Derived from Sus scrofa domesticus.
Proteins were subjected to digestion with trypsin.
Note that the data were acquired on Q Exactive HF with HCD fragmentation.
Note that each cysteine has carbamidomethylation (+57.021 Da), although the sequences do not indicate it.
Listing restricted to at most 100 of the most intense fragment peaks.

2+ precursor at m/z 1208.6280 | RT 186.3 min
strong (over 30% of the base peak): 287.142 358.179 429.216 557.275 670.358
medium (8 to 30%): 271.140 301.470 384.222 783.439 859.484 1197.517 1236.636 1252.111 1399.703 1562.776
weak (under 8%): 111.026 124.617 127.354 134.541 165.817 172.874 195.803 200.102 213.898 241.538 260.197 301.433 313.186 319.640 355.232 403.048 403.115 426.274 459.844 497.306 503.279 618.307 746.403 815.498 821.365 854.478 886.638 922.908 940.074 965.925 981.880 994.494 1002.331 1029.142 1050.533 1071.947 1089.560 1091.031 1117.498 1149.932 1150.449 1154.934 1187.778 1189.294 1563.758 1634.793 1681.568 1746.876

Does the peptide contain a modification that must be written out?
Yes. To report: acetylation on the N-terminus.

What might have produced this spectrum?
[Acetyl]-MIAAQLLAYYFTELKDDQIK
Est. probability: 99%

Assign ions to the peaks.
mz,ion
260.197,y2
503.279,y4
618.307,y5
746.403,y6
859.484,y7
1236.636,y10
1399.703,y11
1562.776,y12
1746.876,y14
287.142,b2
358.179,b3
429.216,b4
557.275,b5
670.358,b6
783.439,b7
854.478,b8
200.102,int(AQ)
271.140,int(AAQ)
313.186,int(AQL)
355.232,int(QLL)
384.222,int(IAAQ)

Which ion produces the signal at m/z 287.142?
m/z 287.142 represents b2, namely the first 2 residues (MI), charge 1+.

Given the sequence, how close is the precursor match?
Calculated m/z 1208.6271 implies an error of +0.8 ppm.

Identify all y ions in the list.
y2, y4, y5, y6, y7, y10, y11, y12 and y14.